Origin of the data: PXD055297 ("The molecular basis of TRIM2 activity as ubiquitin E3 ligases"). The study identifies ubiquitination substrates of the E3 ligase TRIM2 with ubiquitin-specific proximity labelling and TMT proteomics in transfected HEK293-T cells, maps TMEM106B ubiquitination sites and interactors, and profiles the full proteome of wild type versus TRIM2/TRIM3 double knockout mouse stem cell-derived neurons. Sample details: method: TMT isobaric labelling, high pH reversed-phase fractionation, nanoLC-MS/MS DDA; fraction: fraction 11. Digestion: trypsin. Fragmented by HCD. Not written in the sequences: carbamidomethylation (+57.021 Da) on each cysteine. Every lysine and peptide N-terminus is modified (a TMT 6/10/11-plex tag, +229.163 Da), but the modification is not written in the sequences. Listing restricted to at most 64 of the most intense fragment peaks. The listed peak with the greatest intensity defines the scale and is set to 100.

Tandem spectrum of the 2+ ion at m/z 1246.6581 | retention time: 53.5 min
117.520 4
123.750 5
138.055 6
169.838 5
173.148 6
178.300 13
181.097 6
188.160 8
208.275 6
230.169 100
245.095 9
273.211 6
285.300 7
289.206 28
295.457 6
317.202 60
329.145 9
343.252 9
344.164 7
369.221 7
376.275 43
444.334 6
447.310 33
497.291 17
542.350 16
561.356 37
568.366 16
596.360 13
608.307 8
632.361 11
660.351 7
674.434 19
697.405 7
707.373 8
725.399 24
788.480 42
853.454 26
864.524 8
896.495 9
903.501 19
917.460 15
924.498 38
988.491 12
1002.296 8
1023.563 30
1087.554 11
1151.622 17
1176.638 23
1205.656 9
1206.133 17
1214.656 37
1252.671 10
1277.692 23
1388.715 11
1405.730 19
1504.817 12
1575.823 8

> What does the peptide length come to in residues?
The peptide has 19 residues.

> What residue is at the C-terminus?
Lysine, written K.

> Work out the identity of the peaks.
[(230.169, "whole tag"), (317.202, "b1"), (376.275, "y1"), (788.480, "y5"), (924.498, "b7-CH4SO"), (1214.656, "p-CH4SO^2"), (561.356, "y3"), (447.310, "y2"), (1023.563, "b8-CH4SO"), (289.206, "a1"), (853.454, "b6-CH4SO"), (725.399, "b5-CH4SO"), (1277.692, "y10"), (1176.638, "y9"), (1405.730, "y11"), (674.434, "y4"), (903.501, "y6"), (497.291, "b3-CH4SO"), (1151.622, "b9-CH4SO"), (917.460, "b6"), (596.360, "b4-CH4SO"), (1504.817, "y12"), (988.491, "b7"), (632.361, "a4"), (1087.554, "b8"), (1388.715, "y11-NH3"), (1252.671, "b10-CH4SO"), (329.145, "int(EQA)"), (245.095, "int(PM[Oxidation])"), (1575.823, "y13"), (660.351, "b4"), (344.164, "int(PM[Oxidation]V)")]

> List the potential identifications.
SPM[Oxidation]VEQAVQTSSVDNLNAK
ID confidence: high, 99%

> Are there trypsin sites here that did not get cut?
Count: 0.

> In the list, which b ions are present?
b1, b4, b6, b7 and b8.